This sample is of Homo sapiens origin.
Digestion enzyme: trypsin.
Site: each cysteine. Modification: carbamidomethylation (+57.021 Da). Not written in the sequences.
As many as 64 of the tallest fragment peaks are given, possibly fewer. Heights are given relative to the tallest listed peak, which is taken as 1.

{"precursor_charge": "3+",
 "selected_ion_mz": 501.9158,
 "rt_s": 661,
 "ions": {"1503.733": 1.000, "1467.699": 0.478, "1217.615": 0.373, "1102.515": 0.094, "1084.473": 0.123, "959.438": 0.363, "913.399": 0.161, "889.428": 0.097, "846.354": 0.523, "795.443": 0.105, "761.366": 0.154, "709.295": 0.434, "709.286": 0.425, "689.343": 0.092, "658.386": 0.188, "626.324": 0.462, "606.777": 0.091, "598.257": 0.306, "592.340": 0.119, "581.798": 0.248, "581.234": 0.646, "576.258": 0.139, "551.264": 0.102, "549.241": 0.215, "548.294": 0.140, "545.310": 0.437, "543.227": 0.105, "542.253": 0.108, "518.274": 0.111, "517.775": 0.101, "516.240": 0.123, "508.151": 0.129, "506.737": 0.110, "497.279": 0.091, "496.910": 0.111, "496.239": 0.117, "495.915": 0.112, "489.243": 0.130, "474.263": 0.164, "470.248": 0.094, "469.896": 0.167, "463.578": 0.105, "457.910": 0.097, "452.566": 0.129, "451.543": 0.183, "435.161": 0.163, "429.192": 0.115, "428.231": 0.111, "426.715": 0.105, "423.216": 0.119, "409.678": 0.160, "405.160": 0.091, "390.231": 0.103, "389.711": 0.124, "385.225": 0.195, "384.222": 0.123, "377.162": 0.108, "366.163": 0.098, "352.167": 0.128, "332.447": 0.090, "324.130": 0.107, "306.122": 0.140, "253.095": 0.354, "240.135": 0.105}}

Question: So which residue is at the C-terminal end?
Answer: Lysine, symbol K.

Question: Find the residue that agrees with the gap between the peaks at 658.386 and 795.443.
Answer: Here the gap is 137.057, a match for histidine (H) with its residue mass of 137.059.

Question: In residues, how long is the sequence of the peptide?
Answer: 13 residues long.

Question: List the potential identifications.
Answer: DHAEQQHIAAQQK (very high)

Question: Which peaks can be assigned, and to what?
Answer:
b2 253.095
b3-H2O 306.122
b3 324.130
int. IAAQ 384.222
y7-NH3(2+) 389.711
b4-H2O 435.161
y4 474.263
precursor-H2O(3+) 495.915
precursor-NH3(3+) 496.239
b9-H2O(2+) 506.737
y9-NH3(2+) 517.775
y9-NH3(2+) isotope 518.274
b10-H2O(2+) 542.253
y5 545.310
b10(2+) 551.264
b5 581.234
y10-H2O(2+) 581.798
b11-NH3(2+) 606.777
y11(2+) 626.324
y6 658.386
b6 709.286
y7 795.443
b7 846.354
b8 959.438
b10-NH3 1084.473
precursor 1503.733

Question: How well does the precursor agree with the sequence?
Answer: By calculation the m/z is 501.9148, which means an error of +2.0 ppm.

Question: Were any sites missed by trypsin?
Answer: It has none.